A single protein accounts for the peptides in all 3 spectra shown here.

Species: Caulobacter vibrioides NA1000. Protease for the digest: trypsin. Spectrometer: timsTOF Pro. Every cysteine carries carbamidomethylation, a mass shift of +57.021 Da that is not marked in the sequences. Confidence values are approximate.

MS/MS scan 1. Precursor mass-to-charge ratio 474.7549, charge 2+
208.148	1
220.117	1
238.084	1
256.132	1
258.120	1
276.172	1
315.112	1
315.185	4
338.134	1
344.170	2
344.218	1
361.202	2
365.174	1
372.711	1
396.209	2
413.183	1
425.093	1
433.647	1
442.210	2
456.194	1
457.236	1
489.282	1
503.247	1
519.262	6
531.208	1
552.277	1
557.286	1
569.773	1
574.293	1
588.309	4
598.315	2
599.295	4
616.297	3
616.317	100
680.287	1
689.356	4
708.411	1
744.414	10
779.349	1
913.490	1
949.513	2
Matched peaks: 361.202 -> y2+, 519.262 -> y4+, 616.317 -> y5+, 744.414 -> y6+, 372.711 -> y6++, 588.309 -> b6+, 344.170 -> y2-NH3+, 598.315 -> y5-H2O+, 599.295 -> y5-NH3+, 315.185 -> b3-H2O+, 276.172 -> FK internal, 442.210 -> PSAW internal
Putative IDs:
1) GFKPSAWR [secure]

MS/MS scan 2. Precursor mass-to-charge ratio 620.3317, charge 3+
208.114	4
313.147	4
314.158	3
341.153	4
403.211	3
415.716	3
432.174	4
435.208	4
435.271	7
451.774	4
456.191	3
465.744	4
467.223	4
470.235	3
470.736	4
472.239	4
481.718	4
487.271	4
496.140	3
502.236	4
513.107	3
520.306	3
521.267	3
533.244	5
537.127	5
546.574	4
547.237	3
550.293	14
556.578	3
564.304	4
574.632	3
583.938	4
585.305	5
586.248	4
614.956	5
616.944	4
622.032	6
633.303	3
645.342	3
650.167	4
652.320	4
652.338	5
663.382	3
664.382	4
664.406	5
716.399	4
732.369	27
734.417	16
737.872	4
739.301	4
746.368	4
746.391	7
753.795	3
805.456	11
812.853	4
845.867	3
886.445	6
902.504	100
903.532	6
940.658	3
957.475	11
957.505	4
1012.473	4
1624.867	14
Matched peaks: 435.271 -> y3+, 550.293 -> y4+, 663.382 -> y5+, 734.417 -> y6+, 805.456 -> y7+, 902.504 -> y8+, 487.271 -> y9++, 564.304 -> y11++, 1624.867 -> y16+, 732.369 -> b7+, 886.445 -> b9+, 957.475 -> b10+, 716.399 -> y6-H2O+, 435.208 -> b9-NH3++, 470.235 -> b10-H2O++, 470.736 -> b10-NH3++, 313.147 -> PSQ internal, 467.223 -> PSQPG internal
Putative IDs:
1) AYGKPSQPGAPAALDLFR [secure]

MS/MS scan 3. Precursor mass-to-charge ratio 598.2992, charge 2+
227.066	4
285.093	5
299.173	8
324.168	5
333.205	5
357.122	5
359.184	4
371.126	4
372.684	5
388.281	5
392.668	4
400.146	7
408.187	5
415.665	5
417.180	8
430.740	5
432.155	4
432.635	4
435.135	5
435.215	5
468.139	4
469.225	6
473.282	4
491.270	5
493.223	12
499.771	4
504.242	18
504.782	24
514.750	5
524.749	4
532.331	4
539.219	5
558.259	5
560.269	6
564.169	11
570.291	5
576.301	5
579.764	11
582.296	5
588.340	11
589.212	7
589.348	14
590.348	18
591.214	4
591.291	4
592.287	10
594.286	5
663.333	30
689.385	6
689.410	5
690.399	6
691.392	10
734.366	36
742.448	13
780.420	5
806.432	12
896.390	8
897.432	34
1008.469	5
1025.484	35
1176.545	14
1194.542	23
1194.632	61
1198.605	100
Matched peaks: 493.223 -> y5+, 592.287 -> y6+, 663.333 -> y7+, 734.366 -> y8+, 897.432 -> y9+, 1025.484 -> y10+, 299.173 -> b3+, 1008.469 -> y10-NH3+, 504.242 -> y10-H2O++
Putative IDs:
1) AVQYAAVN[Deamidated]GSSK [probable]

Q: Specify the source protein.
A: Stalk cross-band protein StpA (stpA, A0A0H3CCF8).

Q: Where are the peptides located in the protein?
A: AYGKPSQPGAPAALDLFR (226-243), AVQYAAVNGSSK (384-395), GFKPSAWR (466-473).

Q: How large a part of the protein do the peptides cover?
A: Coverage by residue: 38 of 533 (7%).